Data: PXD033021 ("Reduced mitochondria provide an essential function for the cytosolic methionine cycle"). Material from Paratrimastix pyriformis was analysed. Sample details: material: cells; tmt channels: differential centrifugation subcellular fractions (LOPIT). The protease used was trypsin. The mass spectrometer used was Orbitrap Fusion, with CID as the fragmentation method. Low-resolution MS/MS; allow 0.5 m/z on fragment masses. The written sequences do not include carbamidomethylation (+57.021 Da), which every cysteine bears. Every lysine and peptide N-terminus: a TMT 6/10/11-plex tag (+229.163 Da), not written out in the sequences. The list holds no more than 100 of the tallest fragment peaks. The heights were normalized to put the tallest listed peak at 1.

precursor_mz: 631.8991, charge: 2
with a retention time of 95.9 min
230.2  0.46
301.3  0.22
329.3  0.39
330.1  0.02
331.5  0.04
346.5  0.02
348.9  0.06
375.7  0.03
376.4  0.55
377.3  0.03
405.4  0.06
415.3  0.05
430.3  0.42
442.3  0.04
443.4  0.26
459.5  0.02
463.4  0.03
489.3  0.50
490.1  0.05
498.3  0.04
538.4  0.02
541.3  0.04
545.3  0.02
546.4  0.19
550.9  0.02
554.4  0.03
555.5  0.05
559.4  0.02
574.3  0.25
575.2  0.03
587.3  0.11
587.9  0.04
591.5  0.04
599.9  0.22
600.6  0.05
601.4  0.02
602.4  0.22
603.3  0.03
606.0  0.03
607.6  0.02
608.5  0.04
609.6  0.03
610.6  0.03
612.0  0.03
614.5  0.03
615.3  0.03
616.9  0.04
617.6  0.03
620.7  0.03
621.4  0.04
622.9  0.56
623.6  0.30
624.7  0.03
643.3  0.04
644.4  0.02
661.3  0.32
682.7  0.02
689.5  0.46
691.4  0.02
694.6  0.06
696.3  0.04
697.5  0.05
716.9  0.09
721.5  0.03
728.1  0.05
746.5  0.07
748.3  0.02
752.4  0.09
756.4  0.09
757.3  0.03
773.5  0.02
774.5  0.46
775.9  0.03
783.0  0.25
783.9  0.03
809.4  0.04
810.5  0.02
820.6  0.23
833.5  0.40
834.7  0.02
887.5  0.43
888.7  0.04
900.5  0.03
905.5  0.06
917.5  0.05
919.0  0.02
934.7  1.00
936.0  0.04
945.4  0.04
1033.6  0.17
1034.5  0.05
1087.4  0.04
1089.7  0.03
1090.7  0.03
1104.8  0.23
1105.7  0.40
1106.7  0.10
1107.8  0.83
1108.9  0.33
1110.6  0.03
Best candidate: VNMSIIK
How sure: almost certain, 99%
Molecular formula: C51[13C]8H105N11[15N]2O14S; Calculated mass: 1261.7834 Da; Mass error: +0.2 ppm; Bonds covered: 6 of 6; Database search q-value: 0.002; Protein's organism: Paratrimastix pyriformis; Peptide ends: one end was not made by the enzyme
Fragment ions: 934.7 = y6 | 622.9 = precursor-H2O²⁺ | 376.4 = y1 | 489.3 = y2 | 689.5 = y4 | 774.5 = b5 | 887.5 = b6 | 329.3 = b1 | 661.3 = b4 | 443.4 = b2 | 574.3 = b3 | 820.6 = y5 | 602.4 = y3 | 301.3 = a1 | 546.4 = a3 | 756.4 = b5-H2O | 917.5 = y6-NH3 | 415.3 = a2 | 490.1 = y2+i | 643.3 = b4-H2O | 603.3 = y3+i | 377.3 = y1+i | 575.2 = b3+i